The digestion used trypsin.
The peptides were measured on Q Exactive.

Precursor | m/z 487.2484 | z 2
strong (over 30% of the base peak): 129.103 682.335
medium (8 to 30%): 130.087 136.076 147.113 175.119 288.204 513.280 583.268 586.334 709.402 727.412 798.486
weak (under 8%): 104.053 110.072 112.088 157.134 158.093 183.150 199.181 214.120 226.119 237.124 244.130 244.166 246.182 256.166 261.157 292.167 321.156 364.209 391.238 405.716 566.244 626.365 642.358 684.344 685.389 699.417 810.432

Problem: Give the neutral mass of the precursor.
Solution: A neutral mass of 972.482 Da follows from (m/z − 1.00728) × 2.

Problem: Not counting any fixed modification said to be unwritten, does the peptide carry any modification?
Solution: None to report.

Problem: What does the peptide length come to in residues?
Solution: It has 7 residues.

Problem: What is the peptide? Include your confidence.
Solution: YKVNMYR 99%

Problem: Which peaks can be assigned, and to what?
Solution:
* 104.053 = imm M
* 112.088 = imm R-NH3
* 136.076 = imm Y
* 158.093 = y1-NH3
* 175.119 = y1
* 292.167 = b2
* 321.156 = y2-NH3
* 391.238 = b3
* 405.716 = y6(2+)
* 566.244 = y4-NH3
* 583.268 = y4
* 682.335 = y5
* 810.432 = y6

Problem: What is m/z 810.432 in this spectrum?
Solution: What appears at m/z 810.432 is y6, namely the last 6 residues (KVNMYR), charge 1+.

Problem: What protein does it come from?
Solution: Proteasome subunit beta (pcb-3, Q7SEN9), residues 69 to 75.

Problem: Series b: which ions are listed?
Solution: b2 and b3.

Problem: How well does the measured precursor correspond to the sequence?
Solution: Calculated m/z: 487.2498; error: -3.0 ppm.